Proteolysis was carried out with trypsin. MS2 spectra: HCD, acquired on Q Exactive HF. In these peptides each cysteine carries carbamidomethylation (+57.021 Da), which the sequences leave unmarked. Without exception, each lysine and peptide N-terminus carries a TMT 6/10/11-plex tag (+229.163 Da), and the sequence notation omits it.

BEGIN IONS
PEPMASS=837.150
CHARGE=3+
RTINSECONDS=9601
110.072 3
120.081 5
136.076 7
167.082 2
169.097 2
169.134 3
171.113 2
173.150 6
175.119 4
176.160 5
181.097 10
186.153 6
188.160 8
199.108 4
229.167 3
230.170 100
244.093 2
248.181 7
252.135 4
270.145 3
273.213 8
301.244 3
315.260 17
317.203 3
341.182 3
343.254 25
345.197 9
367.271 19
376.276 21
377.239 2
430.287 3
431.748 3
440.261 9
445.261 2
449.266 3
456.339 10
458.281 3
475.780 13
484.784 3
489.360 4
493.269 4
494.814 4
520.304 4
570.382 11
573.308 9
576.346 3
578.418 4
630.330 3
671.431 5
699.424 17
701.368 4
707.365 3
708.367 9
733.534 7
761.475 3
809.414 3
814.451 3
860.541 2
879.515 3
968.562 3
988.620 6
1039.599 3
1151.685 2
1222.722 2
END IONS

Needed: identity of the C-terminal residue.
K, that is, lysine.

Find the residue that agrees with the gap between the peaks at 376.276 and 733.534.
gap=357.258; residue=lysine (K) with a TMT 6/10/11-plex tag; residue mass=357.258

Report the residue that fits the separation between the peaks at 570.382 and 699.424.
The peaks are 129.042 apart, matching glutamate (E) with residue mass 129.043.

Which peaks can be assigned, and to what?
[(376.28, "y1"), (733.53, "y2"), (367.27, "y2^2"), (343.25, "b1"), (456.34, "b2"), (570.38, "b3"), (699.42, "b4"), (968.56, "b7"), (1039.60, "b8"), (988.62, "y5-64"), (1151.69, "y6-64"), (1222.72, "y7-64"), (879.52, "b6-18"), (315.26, "a1"), (671.43, "a4"), (252.14, "int(PTA-18)"), (270.15, "int(PTA)"), (341.18, "int(PTAA)"), (136.08, "Imm-Y"), (230.17, "cleaved tag")]

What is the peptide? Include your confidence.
{"IINEPTAAALAYGM[+15.9949]DKK": 0.99}

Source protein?
Heat shock protein 70 (EHUX00137_LOCUS36847, A0A7S3TFW8), residues 147 to 163.

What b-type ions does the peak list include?
b1, b2, b3, b4, b7 and b8.

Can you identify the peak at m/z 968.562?
m/z 968.562: b7, the first 7 residues (IINEPTA), charge 1+.

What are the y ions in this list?
y1 and y2.